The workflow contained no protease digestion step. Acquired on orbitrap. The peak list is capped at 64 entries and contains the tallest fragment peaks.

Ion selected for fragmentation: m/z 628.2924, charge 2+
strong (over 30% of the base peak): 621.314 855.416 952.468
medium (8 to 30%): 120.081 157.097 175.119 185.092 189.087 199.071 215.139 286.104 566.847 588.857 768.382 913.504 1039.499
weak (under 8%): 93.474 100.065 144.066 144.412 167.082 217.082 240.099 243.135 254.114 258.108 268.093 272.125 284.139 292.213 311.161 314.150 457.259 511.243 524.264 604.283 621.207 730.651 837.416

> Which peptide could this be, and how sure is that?
1. DTSPSFPWYR	0.99

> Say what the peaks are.
immonium F 120.081, int(SP-CO) 157.097, int(SP-H2O) 167.082, y1 175.119, int(SP) 185.092, a2 189.087, b2-H2O 199.071, b2 217.082, int(SPS-H2O) 254.114, int(SPS) 272.125, int(PW) 284.139, b3-H2O 286.104, y8-H2O(2+) 511.243, y3 524.264, y4-NH3 604.283, y4 621.314, y5 768.382, y6 855.416, y7 952.468, y8 1039.499

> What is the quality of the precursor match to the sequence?
Calculated m/z: 628.2907; error: +2.6 ppm.

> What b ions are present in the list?
b2.

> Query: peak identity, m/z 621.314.
That's y4 at m/z 621.314, in other words the last 4 residues (PWYR), charge 1+.